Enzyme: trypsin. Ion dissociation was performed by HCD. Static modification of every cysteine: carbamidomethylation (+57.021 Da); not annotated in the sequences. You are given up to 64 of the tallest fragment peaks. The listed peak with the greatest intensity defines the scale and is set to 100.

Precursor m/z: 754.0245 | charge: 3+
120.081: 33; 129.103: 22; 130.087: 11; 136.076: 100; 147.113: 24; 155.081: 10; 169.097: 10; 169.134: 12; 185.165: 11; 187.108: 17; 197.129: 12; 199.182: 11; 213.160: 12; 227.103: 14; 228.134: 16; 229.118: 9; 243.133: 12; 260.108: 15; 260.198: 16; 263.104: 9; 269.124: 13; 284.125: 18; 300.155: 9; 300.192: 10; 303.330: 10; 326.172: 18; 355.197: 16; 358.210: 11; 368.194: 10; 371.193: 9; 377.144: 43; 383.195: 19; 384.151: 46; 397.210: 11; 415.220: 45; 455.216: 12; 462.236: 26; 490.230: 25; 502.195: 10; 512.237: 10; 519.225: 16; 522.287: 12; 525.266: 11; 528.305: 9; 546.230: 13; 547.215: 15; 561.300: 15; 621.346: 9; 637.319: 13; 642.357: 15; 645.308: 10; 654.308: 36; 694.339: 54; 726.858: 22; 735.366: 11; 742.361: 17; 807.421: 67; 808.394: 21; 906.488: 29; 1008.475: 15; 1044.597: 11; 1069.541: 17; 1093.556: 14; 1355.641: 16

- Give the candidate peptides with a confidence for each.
  VCSAVGAYPGNDYVLGDDFLK
Certainty: very strong, 99%

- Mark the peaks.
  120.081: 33 F immonium; 129.103: 22 y1-H2O+; 130.087: 11 y1-NH3+; 136.076: 100 Y immonium; 147.113: 24 y1+; 155.081: 10 ?; 169.097: 10 ?; 169.134: 12 ?; 185.165: 11 ?; 187.108: 17 ?; 197.129: 12 ?; 199.182: 11 ?; 213.160: 12 ?; 227.103: 14 ?; 228.134: 16 internal AVG; 229.118: 9 ?; 243.133: 12 ?; 260.108: 15 b2+; 260.198: 16 y2+; 263.104: 9 ?; 269.124: 13 internal PGN; 284.125: 18 ?; 300.155: 9 ?; 300.192: 10 ?; 303.330: 10 ?; 326.172: 18 ?; 355.197: 16 ?; 358.210: 11 ?; 368.194: 10 ?; 371.193: 9 ?; 377.144: 43 ?; 383.195: 19 ?; 384.151: 46 internal PGND; 397.210: 11 ?; 415.220: 45 ?; 455.216: 12 ?; 462.236: 26 ?; 490.230: 25 ?; 502.195: 10 ?; 512.237: 10 ?; 519.225: 16 ?; 522.287: 12 y4+; 525.266: 11 ?; 528.305: 9 ?; 546.230: 13 ?; 547.215: 15 internal PGNDY; 561.300: 15 ?; 621.346: 9 ?; 637.319: 13 y5+; 642.357: 15 ?; 645.308: 10 b7+; 654.308: 36 ?; 694.339: 54 y6+; 726.858: 22 y13++; 735.366: 11 ?; 742.361: 17 ?; 807.421: 67 y7+; 808.394: 21 y14++; 906.488: 29 y8+; 1008.475: 15 ?; 1044.597: 11 ?; 1069.541: 17 y9+; 1093.556: 14 ?; 1355.641: 16 y12+

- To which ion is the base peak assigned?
  m/z 136.076 is Y immonium: the immonium ion of tyrosine.

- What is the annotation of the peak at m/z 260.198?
  That peak, m/z 260.198, is y2+: the last 2 residues (LK), charge 1+.

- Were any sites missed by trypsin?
  Zero.